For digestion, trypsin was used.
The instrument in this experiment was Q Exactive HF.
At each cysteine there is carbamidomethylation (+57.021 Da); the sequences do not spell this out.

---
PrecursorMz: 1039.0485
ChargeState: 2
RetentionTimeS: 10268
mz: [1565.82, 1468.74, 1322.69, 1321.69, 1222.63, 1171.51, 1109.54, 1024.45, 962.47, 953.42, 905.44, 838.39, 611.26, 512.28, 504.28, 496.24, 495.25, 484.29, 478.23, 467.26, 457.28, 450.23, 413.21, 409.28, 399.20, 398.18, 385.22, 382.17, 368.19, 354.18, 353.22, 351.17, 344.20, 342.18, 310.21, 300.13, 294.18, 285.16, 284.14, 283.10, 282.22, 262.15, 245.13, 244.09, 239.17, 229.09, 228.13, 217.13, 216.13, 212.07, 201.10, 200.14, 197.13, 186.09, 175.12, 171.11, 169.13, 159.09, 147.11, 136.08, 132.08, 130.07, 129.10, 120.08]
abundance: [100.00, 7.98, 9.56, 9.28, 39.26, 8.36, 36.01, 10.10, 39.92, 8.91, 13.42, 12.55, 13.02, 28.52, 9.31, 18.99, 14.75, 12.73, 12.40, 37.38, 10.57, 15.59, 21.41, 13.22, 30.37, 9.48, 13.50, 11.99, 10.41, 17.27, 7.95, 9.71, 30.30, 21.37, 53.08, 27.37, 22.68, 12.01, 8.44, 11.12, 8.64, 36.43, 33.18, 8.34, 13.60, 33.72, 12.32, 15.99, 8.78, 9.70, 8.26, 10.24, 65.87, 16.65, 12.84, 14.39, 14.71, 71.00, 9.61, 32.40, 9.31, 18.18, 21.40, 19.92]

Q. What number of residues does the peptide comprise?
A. 19 residues long.

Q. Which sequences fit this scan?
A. VANNLPFVLFGGMNVLESR
How sure: near certain

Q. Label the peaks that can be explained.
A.
- 120.08: imm F
- 171.11: b2
- 175.12: y1
- 262.15: y2
- 285.16: b3
- 300.13: int. ANN
- 342.18: int. NNL
- 344.20: int. PFV
- 382.17: b4-NH3
- 399.20: b4
- 413.21: int. ANNL
- 457.28: int. LPFV
- 484.29: a5
- 495.25: b5-NH3
- 504.28: y4
- 512.28: b5
- 905.44: y8
- 962.47: y9
- 1109.54: y10
- 1222.63: y11
- 1321.69: y12
- 1322.69: y12 13C
- 1565.82: y14

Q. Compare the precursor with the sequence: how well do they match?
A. The calculated m/z equals 1039.0486; accordingly, the error equals -0.1 ppm.

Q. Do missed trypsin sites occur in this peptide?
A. Missed sites: 0.

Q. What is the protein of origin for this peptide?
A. 2-dehydro-3-deoxyphosphooctonate aldolase (kdsA, B4EVS0, Proteus mirabilis), residues 13 to 31.

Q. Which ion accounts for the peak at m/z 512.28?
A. The signal at m/z 512.28 corresponds to b5, namely the first 5 residues (VANNL), charge 1+.